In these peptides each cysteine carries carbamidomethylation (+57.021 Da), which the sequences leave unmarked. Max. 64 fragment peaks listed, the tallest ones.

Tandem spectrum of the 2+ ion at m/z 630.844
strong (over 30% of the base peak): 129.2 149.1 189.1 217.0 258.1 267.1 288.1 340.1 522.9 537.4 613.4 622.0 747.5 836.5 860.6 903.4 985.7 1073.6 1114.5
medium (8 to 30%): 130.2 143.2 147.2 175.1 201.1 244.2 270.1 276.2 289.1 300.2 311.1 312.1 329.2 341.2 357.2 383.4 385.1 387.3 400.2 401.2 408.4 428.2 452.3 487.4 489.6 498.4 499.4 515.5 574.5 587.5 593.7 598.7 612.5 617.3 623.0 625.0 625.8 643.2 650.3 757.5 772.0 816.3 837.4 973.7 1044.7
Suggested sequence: SEALLSRVEEK
Posterior probability: 0.99
Residues the ladder does not order: S6-R7, V8-E9
Ions assigned: 147.2 is y1, 276.2 is y2, 747.5 is y6, 860.6 is y7, 973.7 is y8, 1044.7 is y9, 522.9 is y9++, 587.5 is y10++, 217.0 is b2, 288.1 is b3, 401.2 is b4, 757.5 is b7, 985.7 is b9, 1114.5 is b10, 129.2 is y1-H2O, 387.3 is y3-H2O, 270.1 is b3-H2O, 383.4 is b4-H2O, 189.1 is a2, 622.0 is precursor-H2O++

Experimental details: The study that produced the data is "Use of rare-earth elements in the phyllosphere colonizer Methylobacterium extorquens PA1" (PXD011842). The sample originates from Methylorubrum extorquens PA1. Experimental condition: strain: PA1; material: bacterial cells; setting: in planta (Arabidopsis thaliana phyllosphere). Proteins were digested with trypsin. Note that the data were acquired on Orbitrap Fusion with HCD fragmentation. Low-resolution MS/MS; allow 0.5 m/z on fragment masses.